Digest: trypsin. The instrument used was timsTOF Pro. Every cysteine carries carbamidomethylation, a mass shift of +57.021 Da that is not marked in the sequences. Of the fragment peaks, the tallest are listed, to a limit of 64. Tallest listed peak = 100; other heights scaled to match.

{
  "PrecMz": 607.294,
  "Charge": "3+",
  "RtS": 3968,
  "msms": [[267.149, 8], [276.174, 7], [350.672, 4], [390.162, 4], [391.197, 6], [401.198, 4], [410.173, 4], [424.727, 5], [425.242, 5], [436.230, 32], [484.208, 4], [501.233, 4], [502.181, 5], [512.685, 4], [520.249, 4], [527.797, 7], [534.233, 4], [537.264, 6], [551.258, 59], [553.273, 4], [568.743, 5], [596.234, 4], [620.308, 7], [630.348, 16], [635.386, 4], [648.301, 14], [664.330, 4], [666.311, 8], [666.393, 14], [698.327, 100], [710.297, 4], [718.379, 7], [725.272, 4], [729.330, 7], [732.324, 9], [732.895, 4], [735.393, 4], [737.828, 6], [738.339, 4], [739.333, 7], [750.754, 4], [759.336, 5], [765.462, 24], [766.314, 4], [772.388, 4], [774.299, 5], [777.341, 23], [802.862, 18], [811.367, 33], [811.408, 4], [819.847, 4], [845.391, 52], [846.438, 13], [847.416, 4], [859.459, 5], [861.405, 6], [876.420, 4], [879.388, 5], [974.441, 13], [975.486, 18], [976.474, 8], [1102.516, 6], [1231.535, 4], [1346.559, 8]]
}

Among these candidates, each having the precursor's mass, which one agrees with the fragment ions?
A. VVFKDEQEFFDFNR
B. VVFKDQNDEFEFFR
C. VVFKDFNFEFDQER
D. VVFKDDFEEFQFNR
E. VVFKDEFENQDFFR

A; VVFKDEQEFFDFNR. In terms of matched b and y ions, the counts are 12 for A, 4 for B, 4 for C, 5 for D and 6 for E.

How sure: near certain, 99%
Ions assigned:
391.20	int. FKD
410.17	int. FFD
436.23	y3
501.23	int. KDEQ
502.18	int. DEQE
534.23	y4-NH3
551.26	y4
553.27	b9-NH3++
698.33	y5
718.38	b6
729.33	y11-NH3++
737.83	y11++
802.86	y12-NH3++
811.37	y12++
845.39	y6
846.44	b7
974.44	y7
975.49	b8
1231.54	y9
1346.56	y10